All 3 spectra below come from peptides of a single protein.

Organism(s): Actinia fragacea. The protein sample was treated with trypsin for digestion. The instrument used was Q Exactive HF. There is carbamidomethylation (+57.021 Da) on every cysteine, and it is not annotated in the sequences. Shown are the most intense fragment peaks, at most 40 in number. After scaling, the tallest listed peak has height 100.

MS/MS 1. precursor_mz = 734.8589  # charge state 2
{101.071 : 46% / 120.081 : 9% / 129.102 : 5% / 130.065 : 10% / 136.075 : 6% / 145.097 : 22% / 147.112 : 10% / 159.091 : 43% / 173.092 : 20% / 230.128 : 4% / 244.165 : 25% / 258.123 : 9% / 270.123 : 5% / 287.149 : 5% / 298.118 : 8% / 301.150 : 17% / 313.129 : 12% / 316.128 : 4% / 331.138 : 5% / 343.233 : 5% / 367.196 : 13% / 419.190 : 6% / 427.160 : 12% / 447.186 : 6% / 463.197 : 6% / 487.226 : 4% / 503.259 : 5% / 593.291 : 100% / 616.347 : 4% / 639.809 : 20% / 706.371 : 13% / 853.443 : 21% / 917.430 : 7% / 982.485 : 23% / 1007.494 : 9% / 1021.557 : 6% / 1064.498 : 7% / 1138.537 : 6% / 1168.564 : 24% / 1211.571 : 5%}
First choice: TAQWEFIPEGYK
ID confidence: confident
Alternatives: none
Assigned peaks: y1 +K (147.112), y3 +GY (367.196), y5 +PE (593.291), y6 +I (706.371), y7 +F (853.443), y8 +E (982.485), y9 +W (1168.564), b2 +TA (173.092), b3 +Q (301.150), b4 +W (487.226), y1-H2O (129.102), y10-H2O++ (639.809), a2 (145.097), int(WE-H2O) (298.118), int(WE) (316.128), int(PEGY) (447.186), int(WEF) (463.197), imm Q (101.071), imm F (120.081), imm Y (136.075), imm W (159.091)
Probable co-eluting peptide: GSWMNNYLCVPK/2 at m/z 734.84, with y2 (244.165), b3 (331.138), y3 (343.233), y4 (503.259), y5 (616.347), y8 (1007.494), y9 (1138.537)

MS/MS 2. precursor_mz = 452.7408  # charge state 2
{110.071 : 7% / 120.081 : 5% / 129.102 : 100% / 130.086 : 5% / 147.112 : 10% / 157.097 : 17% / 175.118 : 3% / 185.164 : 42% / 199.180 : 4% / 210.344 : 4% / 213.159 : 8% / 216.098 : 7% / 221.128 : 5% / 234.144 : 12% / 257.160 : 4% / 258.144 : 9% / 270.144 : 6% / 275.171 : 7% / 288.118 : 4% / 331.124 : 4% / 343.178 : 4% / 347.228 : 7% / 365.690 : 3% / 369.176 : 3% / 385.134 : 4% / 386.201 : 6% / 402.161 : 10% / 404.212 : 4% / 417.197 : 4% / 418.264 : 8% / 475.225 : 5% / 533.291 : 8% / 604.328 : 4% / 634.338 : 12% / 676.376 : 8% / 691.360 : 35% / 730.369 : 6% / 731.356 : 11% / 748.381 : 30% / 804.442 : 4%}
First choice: GVNTDALSK
ID confidence: confident
Alternatives: none
Assigned peaks: y1 +K (147.112), y2 +S (234.144), y3 +L (347.228), y4 +A (418.264), y5 +D (533.291), y6 +T (634.338), y7 +N (748.381), b2 +GV (157.097), y1-NH3 (130.086), y5-H2O++ (258.144), y7-H2O (730.369), y7-NH3 (731.356), y7-H2O++ (365.690), a2 (129.102), int(NT) (216.098), int(TDA) (288.118), int(NTD) (331.124), int(NTDA) (402.161)
Probable co-eluting peptide: VISSIEQK/2 at m/z 452.26, with b2 (213.159), y2 (275.171), y3 (404.212), y5 (604.328), y6 (691.360), y7 (804.442)

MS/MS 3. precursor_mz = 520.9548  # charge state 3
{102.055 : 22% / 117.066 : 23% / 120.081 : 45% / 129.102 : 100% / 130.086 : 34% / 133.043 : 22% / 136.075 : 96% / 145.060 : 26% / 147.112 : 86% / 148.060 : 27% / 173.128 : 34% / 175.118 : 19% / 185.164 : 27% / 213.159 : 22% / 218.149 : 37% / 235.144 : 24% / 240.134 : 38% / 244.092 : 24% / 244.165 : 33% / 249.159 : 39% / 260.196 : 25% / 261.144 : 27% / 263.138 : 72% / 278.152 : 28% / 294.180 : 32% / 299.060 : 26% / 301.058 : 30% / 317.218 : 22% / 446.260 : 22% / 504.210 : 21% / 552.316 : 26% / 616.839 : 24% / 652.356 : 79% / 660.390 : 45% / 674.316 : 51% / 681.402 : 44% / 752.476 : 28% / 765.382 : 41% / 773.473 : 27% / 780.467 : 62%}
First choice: GSLAESDKITLEVAK
ID confidence: confident
Alternatives: none
Assigned peaks: y1 +K (147.112), y2 +A (218.149), y3 +V (317.218), y4 +E (446.260), y6 +TL (660.390), y7 +I (773.473), y10++ +SDK (552.316), y11++ +E (616.839), y12++ +A (652.356), b2 +GS (145.060), y1-H2O (129.102), y1-NH3 (130.086), b3-H2O (240.134), a2 (117.066), imm E (102.055)

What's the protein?
H(+)-transporting two-sector ATPase (LOC116298244, A0A6P8IB06, Actinia tenebrosa).

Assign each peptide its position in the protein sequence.
GVNTDALSK (126-134), TAQWEFIPEGYK (135-146), GSLAESDKITLEVAK (503-517).

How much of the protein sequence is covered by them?
Covered residues: 36/621 (6%).